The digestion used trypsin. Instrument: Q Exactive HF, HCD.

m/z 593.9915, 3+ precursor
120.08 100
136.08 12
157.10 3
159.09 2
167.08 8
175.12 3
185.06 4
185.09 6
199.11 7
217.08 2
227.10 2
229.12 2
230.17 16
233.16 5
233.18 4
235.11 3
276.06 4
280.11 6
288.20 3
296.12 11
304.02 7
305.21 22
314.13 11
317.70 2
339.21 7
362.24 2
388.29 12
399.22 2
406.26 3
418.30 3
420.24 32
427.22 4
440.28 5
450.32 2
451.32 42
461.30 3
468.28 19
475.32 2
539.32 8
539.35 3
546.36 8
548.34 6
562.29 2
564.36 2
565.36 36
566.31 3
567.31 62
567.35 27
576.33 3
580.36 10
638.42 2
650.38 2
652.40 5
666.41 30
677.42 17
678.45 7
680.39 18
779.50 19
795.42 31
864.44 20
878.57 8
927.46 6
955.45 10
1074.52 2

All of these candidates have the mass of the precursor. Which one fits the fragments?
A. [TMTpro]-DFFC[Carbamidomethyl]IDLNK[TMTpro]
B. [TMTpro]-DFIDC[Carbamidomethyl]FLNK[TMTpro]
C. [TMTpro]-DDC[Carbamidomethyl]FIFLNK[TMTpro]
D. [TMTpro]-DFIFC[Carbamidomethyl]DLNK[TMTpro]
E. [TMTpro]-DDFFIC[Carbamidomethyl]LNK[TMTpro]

B
Count of matched b and y ions: 5 for A, 8 for B, 5 for C, 6 for D and 4 for E.

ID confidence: almost certain
Peak assignments:
* 451.32 = y1
* 565.36 = y2
* 678.45 = y3
* 420.24 = b1
* 567.31 = b2
* 680.39 = b3
* 795.42 = b4
* 955.45 = b5
* 548.34 = y2-NH3
* 539.32 = a2
* 652.40 = a3
* 927.46 = a5
* 229.12 = int. ID
* 276.06 = int. DC[Carbamidomethyl]
* 120.08 = imm. F
* 305.21 = intact tag